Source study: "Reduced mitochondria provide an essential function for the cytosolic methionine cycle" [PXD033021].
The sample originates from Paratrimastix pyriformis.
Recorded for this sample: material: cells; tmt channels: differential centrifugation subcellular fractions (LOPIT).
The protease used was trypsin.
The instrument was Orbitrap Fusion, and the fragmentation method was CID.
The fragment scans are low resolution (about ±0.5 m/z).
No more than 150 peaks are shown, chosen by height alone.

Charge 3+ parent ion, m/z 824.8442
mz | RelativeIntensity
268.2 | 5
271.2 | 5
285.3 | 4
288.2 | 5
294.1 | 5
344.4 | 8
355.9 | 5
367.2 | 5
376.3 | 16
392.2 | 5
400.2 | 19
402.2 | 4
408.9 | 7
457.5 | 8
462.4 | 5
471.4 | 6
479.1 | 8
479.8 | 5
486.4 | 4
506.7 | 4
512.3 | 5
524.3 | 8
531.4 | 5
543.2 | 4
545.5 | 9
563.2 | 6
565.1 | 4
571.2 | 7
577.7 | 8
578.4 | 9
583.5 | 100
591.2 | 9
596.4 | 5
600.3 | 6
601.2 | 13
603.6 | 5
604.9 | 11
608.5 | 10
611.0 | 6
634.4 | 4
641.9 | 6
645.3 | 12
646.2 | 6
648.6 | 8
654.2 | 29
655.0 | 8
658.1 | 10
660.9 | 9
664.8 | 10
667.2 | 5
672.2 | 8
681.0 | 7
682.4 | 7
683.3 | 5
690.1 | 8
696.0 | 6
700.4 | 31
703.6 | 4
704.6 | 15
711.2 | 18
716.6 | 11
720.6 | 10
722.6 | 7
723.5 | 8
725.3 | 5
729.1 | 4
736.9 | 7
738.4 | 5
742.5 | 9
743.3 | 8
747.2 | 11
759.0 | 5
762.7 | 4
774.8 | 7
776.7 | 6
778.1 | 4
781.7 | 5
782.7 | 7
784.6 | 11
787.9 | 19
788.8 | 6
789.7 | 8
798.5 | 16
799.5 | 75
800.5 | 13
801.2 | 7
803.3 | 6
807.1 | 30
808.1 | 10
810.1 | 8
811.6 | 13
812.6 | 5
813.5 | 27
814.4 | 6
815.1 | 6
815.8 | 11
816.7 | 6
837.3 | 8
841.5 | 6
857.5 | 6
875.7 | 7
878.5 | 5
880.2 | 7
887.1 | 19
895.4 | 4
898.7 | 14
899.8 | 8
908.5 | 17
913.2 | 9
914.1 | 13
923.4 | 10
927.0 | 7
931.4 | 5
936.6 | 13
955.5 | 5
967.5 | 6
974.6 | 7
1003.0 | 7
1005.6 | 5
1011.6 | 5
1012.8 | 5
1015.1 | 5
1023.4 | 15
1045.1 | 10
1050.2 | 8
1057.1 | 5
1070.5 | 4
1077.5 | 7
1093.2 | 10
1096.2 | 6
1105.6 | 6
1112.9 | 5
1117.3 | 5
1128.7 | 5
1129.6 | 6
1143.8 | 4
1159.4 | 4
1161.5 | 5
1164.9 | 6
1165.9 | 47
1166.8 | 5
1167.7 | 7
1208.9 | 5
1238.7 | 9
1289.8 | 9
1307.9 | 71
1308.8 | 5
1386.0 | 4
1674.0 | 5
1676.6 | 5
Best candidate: TLAPAFVPLLNAVPAVVPVNLK(+229.16) 90%
PTMs: a TMT 6/10/11-plex tag on K22
Monoisotopic mass: 2471.5082 Da
Mass error: +1.0 ppm
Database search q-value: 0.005
Protein: Narbonolide/10-deoxymethynolide synthase PikA1 (PAPYR_8948, A0ABQ8U9J5)
Precursor neutral mass: 2471.511 Da
Ion assignments: 268.2: b(3)-H2O+, 376.3: y(1)+, 400.2: y(5)++, 583.5: y(9)++ or b(6)-H2O+, 601.2: b(6)+, 604.9: b(12)++, 645.3: b(13)-H2O++, 654.2: b(13)++, 700.4: b(7)+, 787.9: b(16)++, 799.5: y(5)+, 800.5: y(5)+ M+1, 837.3: b(17)++, 887.1: y(15)++, 898.7: y(6)+, 899.8: y(6)+ M+1, 936.6: y(16)++, 1165.9: y(9)+, 1166.8: y(9)+ M+1, 1208.9: b(12)+, 1289.8: b(13)-H2O+, 1307.9: b(13)+, 1308.8: b(13)+ M+1, 1674.0: b(17)+